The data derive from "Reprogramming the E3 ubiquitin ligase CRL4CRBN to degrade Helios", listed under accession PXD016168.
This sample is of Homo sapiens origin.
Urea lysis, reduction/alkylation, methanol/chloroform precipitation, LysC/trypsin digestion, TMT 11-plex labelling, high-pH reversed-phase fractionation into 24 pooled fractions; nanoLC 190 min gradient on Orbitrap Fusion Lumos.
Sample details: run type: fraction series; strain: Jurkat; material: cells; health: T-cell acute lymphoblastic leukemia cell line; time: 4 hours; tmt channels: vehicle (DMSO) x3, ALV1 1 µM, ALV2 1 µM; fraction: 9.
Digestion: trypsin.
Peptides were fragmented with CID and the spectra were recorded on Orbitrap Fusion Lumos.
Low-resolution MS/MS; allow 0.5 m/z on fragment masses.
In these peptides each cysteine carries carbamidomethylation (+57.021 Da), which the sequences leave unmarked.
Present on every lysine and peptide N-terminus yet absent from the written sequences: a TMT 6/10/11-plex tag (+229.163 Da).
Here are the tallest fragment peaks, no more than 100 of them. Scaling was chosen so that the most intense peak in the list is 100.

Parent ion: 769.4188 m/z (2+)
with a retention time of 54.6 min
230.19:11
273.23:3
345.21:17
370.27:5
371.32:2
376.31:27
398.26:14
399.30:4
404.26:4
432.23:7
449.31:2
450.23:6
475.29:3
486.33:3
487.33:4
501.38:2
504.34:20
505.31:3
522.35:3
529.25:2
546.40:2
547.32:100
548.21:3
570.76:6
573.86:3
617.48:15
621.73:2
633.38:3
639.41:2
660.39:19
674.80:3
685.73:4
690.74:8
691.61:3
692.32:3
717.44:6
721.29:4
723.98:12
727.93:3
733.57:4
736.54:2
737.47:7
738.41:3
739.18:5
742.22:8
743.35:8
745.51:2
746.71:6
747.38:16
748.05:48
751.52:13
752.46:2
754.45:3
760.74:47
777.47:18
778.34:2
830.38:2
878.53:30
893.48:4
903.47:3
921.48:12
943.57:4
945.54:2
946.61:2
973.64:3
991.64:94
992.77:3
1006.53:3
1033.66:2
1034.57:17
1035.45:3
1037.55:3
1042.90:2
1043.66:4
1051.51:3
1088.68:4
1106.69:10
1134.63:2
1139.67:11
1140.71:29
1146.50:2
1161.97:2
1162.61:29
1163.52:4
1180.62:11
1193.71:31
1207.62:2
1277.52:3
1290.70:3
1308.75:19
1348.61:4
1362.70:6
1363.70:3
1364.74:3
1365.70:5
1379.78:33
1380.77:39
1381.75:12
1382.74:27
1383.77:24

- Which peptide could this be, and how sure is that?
    DSDLTCLQK - confident

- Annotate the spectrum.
  b1 = 345.21, y1 = 376.31, a2 = 404.26, b2 = 432.23, y2-H2O = 486.33, y2 = 504.34, y2 13C = 505.31, b3-H2O = 529.25, b3 = 547.32, b3 13C = 548.21, y3 = 617.48, b4 = 660.39, b5-H2O = 743.35, prec-H2O++ = 760.74, y4 = 777.47, y4 13C = 778.34, y5 = 878.53, a6 = 893.48, b6-H2O = 903.47, b6 = 921.48, y6-H2O = 973.64, y6 = 991.64, y6 13C = 992.77, a7 = 1006.53, b7 = 1034.57, b7 13C = 1035.45, y7-H2O = 1088.68, y7 = 1106.69, a8 = 1134.63, b8 = 1162.61, b8 13C = 1163.52, y8 = 1193.71

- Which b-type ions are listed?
  b1, b2, b3, b4, b6, b7 and b8.

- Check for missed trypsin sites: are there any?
  No missed cleavages.

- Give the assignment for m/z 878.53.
  Peak m/z 878.53 -> y5: the last 5 residues (TCLQK), charge 1+.

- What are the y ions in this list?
  y1, y2, y3, y4, y5, y6, y7 and y8.